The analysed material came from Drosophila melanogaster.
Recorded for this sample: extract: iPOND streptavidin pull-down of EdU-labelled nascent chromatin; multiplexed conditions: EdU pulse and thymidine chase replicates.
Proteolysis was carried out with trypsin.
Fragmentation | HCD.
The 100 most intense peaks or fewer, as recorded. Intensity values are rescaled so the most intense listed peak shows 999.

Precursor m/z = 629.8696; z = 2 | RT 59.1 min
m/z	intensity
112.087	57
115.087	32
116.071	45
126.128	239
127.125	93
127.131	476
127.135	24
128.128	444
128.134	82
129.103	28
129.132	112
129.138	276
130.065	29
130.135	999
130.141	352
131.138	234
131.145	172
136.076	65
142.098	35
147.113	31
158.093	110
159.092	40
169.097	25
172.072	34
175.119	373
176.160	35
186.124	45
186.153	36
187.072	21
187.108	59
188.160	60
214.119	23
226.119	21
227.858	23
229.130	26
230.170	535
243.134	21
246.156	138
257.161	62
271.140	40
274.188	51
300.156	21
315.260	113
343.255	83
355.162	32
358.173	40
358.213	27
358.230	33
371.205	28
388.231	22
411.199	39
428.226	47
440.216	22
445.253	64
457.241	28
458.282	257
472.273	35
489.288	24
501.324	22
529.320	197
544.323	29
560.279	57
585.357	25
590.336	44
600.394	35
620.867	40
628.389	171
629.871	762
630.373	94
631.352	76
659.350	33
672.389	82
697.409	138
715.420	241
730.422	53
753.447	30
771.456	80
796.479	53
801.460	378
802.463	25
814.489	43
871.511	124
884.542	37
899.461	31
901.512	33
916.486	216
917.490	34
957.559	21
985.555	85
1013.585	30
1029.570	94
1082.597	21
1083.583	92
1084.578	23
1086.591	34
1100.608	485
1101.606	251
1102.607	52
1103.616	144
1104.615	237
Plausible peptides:
#1 (tmt)-IDAVSVGNVR (prob. 0.99)
Error: +0.2 ppm
Share of listed intensity explained: 73%
Bond coverage: 8 of 9
Observed mass: 1257.725 Da
Residues whose order the peaks leave open: V4-S5
Peaks accounted for: imm(R-NH3) (112.087), reporter (126.128), reporter (127.125), reporter (127.131), reporter (127.135), reporter (128.128), reporter (128.134), reporter (129.132), reporter (129.138), reporter (130.135), reporter (130.141), reporter (131.138), reporter (131.145), y1-NH3 (158.093), VS-H2O internal (169.097), GN internal (172.072), y1 (175.119), NV-CO internal (186.124), DA internal (187.072), VS internal (187.108), NV internal (214.119), tag ion (230.170), y2-NH3 (257.161), VGN internal (271.140), y2 (274.188), a1 (315.260), b1 (343.255), SVGN internal (358.173), y3-NH3 (371.205), y3 (388.231), y4-NH3 (428.226), y4 (445.253), b2 (458.282), a3 (501.324), b3 (529.320), y5 (544.323), precursor-H2O^2 (620.867), precursor^2 (629.871), precursor^2 13C (630.373), b5-H2O (697.409), b5 (715.420), y7 (730.422), b6-H2O (796.479), y8 (801.460), y8 13C (802.463), b6 (814.489), b7 (871.511), y9-NH3 (899.461), y9 (916.486), y9 13C (917.490), a8 (957.559), b8 (985.555)